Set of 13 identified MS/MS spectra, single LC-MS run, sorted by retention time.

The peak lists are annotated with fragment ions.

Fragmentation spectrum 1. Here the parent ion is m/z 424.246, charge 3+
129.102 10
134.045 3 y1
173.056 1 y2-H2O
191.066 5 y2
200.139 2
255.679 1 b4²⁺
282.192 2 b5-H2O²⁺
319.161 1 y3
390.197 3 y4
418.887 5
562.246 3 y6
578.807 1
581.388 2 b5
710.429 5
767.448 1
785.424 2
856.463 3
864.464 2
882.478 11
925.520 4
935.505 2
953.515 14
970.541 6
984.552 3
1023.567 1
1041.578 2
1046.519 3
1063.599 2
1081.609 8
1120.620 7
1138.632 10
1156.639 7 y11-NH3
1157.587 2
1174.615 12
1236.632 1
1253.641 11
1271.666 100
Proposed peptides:
  PKRKAKGDAKGD | very likely

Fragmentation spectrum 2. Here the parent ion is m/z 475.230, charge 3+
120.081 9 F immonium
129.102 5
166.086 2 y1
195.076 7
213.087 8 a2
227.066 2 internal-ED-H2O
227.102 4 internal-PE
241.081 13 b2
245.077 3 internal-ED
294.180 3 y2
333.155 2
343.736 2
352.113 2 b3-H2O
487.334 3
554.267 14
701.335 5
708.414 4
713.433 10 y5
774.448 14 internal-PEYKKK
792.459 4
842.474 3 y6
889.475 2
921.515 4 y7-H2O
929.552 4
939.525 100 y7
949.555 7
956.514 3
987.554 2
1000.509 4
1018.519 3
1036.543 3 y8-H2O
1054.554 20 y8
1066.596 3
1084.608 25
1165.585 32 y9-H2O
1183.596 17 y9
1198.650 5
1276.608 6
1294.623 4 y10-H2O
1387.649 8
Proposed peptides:
  [Gln->pyro-Glu]-QEEDPEYKKKF | near certain

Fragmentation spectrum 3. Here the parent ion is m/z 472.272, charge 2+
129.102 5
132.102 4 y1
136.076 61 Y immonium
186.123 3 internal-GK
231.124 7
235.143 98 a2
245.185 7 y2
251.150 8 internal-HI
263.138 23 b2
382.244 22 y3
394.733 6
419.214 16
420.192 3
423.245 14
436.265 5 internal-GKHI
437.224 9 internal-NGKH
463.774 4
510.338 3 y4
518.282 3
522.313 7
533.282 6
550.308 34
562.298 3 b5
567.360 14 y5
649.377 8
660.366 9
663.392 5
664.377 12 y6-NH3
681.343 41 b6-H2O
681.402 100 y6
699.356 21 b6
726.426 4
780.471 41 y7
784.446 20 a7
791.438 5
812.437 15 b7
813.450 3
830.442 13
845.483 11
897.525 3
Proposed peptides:
  YVNGKHIL | near certain

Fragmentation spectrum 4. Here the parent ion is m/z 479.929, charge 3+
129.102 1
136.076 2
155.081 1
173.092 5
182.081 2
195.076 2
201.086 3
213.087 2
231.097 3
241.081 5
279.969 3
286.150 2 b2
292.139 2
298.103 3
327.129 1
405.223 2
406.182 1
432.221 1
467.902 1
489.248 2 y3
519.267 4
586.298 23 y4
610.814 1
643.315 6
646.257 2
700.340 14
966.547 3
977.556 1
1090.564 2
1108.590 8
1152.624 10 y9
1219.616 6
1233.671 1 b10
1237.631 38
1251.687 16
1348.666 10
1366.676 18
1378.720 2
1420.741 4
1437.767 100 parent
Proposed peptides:
  REPREALPQRW | very likely

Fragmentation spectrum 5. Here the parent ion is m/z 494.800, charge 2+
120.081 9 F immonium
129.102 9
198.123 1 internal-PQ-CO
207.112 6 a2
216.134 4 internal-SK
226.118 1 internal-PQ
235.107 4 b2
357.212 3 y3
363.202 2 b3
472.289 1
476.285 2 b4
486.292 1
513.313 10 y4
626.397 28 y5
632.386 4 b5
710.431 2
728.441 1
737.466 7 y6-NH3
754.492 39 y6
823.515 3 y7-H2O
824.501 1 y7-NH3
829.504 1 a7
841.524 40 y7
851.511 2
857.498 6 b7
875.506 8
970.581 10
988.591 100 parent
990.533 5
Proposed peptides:
  FSKIRPQL | near certain

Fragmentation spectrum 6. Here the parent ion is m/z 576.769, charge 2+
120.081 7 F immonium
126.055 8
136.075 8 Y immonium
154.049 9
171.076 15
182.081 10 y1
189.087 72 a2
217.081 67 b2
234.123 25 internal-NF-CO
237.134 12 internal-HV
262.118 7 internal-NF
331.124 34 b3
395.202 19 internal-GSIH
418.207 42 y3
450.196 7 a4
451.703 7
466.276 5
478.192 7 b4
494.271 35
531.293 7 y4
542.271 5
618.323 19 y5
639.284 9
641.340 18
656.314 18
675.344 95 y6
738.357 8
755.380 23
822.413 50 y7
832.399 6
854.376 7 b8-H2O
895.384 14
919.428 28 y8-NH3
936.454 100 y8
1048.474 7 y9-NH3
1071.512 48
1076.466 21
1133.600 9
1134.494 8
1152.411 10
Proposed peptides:
  SENFGSIHVY | near certain

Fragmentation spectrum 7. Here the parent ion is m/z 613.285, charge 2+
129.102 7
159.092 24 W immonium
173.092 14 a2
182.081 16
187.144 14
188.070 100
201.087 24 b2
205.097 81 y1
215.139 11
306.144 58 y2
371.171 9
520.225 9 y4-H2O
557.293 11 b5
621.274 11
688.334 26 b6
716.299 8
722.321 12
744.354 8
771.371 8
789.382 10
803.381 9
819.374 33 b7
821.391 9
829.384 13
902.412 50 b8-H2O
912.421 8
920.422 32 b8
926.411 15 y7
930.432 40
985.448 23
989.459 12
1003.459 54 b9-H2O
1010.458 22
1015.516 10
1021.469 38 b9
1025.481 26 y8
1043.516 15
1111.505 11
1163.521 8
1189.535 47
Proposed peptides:
  AEVKEMMTTW | near certain
Apparently also in the isolation window: LTDDGNKWLY (2+), giving y1 182.08, b2 215.14, b7 744.35, b8 930.43, y8 1010.46, b9 1043.52, y9 1111.51

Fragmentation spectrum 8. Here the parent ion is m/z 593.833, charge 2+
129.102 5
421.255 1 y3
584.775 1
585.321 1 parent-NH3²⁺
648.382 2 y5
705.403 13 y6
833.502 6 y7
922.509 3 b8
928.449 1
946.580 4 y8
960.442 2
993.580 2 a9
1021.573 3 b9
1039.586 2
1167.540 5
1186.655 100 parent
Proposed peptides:
  [Gln->pyro-Glu]-QELKGNIRVF | near certain

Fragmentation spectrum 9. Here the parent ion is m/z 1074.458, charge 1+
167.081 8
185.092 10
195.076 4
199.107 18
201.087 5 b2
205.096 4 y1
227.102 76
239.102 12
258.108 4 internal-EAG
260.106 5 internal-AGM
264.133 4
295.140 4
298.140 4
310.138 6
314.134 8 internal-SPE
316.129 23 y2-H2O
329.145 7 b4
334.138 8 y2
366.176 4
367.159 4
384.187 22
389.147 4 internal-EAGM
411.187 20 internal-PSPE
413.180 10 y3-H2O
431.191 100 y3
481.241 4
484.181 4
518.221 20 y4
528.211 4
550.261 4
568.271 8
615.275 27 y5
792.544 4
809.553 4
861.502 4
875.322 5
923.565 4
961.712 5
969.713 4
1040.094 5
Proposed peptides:
  AEAGMPSPEW | near certain

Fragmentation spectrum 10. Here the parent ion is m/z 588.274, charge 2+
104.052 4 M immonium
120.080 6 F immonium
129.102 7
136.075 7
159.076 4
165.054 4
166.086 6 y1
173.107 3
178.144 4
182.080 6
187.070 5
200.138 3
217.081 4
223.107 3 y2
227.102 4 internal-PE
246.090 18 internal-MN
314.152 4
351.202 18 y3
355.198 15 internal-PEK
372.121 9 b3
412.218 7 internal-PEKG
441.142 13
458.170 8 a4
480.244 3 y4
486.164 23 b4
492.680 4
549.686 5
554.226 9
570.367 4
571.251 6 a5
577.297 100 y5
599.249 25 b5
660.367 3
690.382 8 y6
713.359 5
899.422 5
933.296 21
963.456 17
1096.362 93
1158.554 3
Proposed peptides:
  [Gln->pyro-Glu]-QEMNIPEKGF | near certain

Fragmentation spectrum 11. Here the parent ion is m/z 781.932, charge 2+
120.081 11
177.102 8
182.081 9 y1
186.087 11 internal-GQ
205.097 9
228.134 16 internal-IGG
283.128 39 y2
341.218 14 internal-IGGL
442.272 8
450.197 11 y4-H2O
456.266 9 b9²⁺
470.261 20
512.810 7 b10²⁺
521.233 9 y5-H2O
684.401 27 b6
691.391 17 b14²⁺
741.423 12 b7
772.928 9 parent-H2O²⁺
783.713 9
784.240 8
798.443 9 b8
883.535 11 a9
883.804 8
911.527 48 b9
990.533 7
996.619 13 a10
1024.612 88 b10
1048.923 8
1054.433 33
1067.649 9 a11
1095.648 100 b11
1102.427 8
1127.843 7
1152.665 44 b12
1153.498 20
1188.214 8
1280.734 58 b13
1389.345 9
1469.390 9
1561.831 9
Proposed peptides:
  VTDRVIGGLLAGQTY | near certain

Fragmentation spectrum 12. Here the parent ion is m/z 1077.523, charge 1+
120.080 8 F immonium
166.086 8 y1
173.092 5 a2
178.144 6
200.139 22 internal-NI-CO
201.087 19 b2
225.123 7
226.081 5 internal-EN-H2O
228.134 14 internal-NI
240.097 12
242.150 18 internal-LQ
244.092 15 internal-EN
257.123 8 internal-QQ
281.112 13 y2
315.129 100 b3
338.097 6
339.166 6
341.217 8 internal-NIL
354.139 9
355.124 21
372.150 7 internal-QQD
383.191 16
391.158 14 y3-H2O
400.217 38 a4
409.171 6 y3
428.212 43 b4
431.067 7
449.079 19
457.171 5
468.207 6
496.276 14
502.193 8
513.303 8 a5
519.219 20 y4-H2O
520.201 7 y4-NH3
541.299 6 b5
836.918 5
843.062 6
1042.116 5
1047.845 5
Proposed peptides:
  AENILQQDF | near certain

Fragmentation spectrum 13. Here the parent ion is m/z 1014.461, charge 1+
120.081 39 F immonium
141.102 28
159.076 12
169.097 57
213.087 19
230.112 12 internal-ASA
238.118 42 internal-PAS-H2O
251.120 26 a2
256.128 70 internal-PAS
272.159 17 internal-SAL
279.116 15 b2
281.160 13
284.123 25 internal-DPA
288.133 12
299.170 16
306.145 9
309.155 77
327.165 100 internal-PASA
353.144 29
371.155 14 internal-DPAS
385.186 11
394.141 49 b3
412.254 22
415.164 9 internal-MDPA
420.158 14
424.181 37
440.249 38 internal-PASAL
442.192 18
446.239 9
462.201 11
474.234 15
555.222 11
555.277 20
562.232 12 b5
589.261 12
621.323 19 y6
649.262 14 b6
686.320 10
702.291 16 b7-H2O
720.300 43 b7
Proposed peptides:
  FMDPASALY | near certain

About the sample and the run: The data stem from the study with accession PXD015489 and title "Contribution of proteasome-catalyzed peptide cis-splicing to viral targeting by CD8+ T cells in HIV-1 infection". The sample derives from Homo sapiens. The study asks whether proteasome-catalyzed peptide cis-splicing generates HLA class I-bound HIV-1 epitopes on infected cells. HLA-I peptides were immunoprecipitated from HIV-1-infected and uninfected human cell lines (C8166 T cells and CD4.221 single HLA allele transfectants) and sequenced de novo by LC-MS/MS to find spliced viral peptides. The sample: strain: C8166; material: T cell line cells; treatment: HIV-1 IIIB infection; extract: HLA class I-bound peptides (W6/32 immunoprecipitation). Digestion protocol: none (no protease). Recorded on Orbitrap Fusion Lumos.